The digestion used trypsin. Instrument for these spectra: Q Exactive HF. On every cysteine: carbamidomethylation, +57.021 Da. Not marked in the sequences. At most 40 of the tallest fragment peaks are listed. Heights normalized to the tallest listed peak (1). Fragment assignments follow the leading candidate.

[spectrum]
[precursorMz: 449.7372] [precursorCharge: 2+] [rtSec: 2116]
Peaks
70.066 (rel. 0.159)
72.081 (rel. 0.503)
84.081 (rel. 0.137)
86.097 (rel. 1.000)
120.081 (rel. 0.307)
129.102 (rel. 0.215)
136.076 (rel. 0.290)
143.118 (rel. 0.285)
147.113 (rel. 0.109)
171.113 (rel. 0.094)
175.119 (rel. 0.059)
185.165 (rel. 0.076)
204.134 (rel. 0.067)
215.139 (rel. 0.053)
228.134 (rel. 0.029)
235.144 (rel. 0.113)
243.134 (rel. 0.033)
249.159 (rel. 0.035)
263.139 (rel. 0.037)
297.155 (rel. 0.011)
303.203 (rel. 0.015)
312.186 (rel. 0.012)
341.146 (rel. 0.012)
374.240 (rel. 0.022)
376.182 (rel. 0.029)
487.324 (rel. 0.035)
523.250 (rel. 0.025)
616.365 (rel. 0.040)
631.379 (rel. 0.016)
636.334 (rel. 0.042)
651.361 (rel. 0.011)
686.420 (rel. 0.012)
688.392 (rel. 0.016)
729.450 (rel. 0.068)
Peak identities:
- 147.113: y1 +K
- 204.134: y2 +G
- 376.182: y4 +GN(deam)
- 523.250: y5 +F
- 636.334: y6 +L
- 263.139: b2 +VY
- 129.102: y1-H2O
- 235.144: a2
- 72.081: imm V
- 84.081: imm K-NH3
- 86.097: imm L/I
- 120.081: imm F
- 136.076: imm Y
ID: VYLFGN(deam)GK, medium, 80%; alternatively other, very low, 20%
Observed mass: 897.460 Da